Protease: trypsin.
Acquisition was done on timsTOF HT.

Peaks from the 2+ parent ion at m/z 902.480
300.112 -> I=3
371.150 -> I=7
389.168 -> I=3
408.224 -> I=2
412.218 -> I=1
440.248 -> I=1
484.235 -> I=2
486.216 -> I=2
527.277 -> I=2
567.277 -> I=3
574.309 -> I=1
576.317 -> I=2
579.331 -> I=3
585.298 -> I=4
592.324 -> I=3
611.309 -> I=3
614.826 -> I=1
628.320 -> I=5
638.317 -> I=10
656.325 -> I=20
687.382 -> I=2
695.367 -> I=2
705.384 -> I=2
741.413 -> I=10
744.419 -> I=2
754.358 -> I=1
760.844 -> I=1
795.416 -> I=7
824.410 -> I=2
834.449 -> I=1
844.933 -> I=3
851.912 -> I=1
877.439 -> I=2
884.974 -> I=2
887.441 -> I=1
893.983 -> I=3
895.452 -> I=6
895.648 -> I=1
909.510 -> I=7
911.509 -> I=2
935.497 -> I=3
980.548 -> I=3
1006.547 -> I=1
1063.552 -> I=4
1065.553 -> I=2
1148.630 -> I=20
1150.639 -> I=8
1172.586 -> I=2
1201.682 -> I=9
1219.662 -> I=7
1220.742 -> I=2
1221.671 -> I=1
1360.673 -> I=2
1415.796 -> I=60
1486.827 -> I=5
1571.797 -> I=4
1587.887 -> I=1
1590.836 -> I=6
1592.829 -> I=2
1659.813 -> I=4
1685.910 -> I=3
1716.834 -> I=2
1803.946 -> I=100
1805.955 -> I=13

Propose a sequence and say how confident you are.
SETAPVAPAAPAPAEKTPV - 0.99

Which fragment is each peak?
[(741.413, "y7+"), (909.510, "y9+"), (980.548, "y10+"), (1148.630, "y12+"), (1219.662, "y13+"), (1415.796, "y15+"), (1486.827, "y16+"), (1587.887, "y17+"), (389.168, "b4+"), (486.216, "b5+"), (585.298, "b6+"), (656.325, "b7+"), (824.410, "b9+"), (895.452, "b10+"), (1063.552, "b12+"), (1360.673, "b15+"), (795.416, "b17++"), (371.150, "b4-H2O+"), (567.277, "b6-H2O+"), (638.317, "b7-H2O+"), (877.439, "b10-H2O+"), (1571.797, "b17-H2O+"), (1803.946, "prec+"), (408.224, "internal PAAPA")]